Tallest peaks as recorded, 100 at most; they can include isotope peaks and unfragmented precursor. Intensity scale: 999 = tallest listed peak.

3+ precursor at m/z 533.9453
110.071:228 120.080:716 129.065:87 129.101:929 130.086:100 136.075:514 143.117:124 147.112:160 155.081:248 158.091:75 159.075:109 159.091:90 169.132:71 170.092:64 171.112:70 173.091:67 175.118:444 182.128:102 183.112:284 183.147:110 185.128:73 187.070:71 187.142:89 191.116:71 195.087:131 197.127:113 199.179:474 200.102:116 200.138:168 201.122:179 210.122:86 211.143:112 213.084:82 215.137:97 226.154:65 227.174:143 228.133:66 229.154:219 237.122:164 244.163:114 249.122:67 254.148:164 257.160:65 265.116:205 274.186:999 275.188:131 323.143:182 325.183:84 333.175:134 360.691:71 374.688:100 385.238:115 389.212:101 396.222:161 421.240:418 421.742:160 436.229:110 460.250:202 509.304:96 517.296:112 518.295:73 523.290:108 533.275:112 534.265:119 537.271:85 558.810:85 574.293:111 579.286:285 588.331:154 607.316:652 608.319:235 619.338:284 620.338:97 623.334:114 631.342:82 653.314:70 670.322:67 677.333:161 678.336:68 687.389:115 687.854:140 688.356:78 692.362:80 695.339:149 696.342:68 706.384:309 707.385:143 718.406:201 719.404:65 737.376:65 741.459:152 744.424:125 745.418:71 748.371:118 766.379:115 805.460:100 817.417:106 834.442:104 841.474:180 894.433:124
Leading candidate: GHQLTGTAQVFADVR
ID confidence: secure, 99%
Theoretical neutral mass: 1598.8165 Da
Precursor mass error: -1.5 ppm
Explained intensity: 37%
Neutral mass: 1598.814 Da
Termini: one end was not made by the enzyme
Fragment assignments:
- Imm-H, 110.071
- Imm-F, 120.080
- y1-17, 158.091
- y1, 175.118
- b2, 195.087
- y2-17, 257.160
- y2, 274.186
- y2 iso1, 275.188
- b3, 323.143
- b8-18^2, 374.688
- y3, 389.212
- b4, 436.229
- y4, 460.250
- b5, 537.271
- y11-17^2, 574.293
- y5, 607.316
- y5 iso1, 608.319
- b7-18, 677.333
- b7-18 iso1, 678.336
- b7, 695.339
- b7 iso1, 696.342
- y6, 706.384
- y6 iso1, 707.385
- b8-18, 748.371
- b8, 766.379
- y7-17, 817.417
- y7, 834.442
- b9, 894.433

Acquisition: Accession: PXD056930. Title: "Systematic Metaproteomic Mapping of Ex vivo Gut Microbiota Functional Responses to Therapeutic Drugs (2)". Sample details: organism: human gut metagenome; material: feces (ex vivo cultured gut microbiota). The protease used was trypsin. The spectra come from Orbitrap Exploris 480, and fragmentation was by HCD.